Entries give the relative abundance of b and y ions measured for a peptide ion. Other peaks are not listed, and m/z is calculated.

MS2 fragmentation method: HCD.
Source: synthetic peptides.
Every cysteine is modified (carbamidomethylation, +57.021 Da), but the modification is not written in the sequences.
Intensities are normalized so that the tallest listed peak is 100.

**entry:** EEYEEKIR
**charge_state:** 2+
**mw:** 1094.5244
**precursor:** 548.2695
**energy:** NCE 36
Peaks
mz 175.119 intens 11 (y1)
mz 259.092 intens 39 (b2)
mz 288.203 intens 14 (y2)
mz 416.298 intens 53 (y3)
mz 419.227 intens 32 (y6++)
mz 422.156 intens 5 (b3)
mz 545.341 intens 75 (y4)
mz 674.383 intens 100 (y5)
mz 837.446 intens 95 (y6)
mz 966.489 intens 9 (y7)

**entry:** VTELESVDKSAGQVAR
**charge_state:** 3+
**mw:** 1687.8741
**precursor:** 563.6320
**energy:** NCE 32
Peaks
mz 175.119 intens 9 (y1)
mz 201.123 intens 39 (b2)
mz 246.156 intens 6 (y2)
mz 330.166 intens 14 (b3)
mz 345.224 intens 7 (y3)
mz 408.738 intens 10 (y8++)
mz 443.250 intens 3 (b4)
mz 466.251 intens 16 (y9++)
mz 473.283 intens 4 (y4)
mz 515.786 intens 10 (y10++)
mz 530.305 intens 26 (y5)
mz 559.302 intens 60 (y11++)
mz 601.342 intens 21 (y6)
mz 623.823 intens 57 (y12++)
mz 659.325 intens 1 (b6)
mz 680.365 intens 76 (y13++)
mz 688.374 intens 52 (y7)
mz 744.886 intens 100 (y14++)
mz 795.410 intens 88 (y15++)
mz 816.469 intens 18 (y8)
mz 931.496 intens 29 (y9)
mz 1030.564 intens 7 (y10)
mz 1117.596 intens 12 (y11)
mz 1246.639 intens 6 (y12)

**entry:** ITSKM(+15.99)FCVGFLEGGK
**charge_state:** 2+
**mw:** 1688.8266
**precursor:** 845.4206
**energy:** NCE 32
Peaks
mz 147.113 intens 44 (y1)
mz 204.134 intens 21 (y2)
mz 215.139 intens 28 (b2)
mz 261.156 intens 100 (y3)
mz 390.198 intens 62 (y4)
mz 430.266 intens 10 (b4)
mz 503.282 intens 39 (y5)
mz 577.301 intens 11 (b5)
mz 650.351 intens 14 (y6)
mz 694.839 intens 21 (y12++)
mz 707.372 intens 77 (y7)
mz 738.355 intens 28 (y13++)
mz 788.879 intens 17 (y14++)
mz 806.441 intens 36 (y8)
mz 966.471 intens 40 (y9)
mz 1113.540 intens 54 (y10)
mz 1260.575 intens 27 (y11)